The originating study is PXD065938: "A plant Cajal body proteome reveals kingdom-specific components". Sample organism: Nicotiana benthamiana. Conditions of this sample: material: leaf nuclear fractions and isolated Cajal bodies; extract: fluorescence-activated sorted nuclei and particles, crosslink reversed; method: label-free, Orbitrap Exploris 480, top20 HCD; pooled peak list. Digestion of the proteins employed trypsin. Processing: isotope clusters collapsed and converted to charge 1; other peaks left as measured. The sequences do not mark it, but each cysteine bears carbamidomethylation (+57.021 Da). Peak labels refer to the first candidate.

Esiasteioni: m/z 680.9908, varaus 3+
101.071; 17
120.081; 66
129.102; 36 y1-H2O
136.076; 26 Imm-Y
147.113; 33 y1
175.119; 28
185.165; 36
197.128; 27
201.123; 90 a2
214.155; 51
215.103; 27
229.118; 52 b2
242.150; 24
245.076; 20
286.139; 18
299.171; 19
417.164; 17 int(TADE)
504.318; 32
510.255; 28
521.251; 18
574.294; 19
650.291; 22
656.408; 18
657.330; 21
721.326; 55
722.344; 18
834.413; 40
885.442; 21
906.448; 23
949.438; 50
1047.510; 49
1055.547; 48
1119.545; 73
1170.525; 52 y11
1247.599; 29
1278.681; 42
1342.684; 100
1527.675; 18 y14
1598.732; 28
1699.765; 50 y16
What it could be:
* DLITADELSDDGAKETYGK 0.90
Formula: C86H137N21O36
Backbone bonds with an ion: 5 of 18
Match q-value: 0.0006
Order not fixed by the main ion series: D1-L2, T4-A5, D6-L8, S9-G18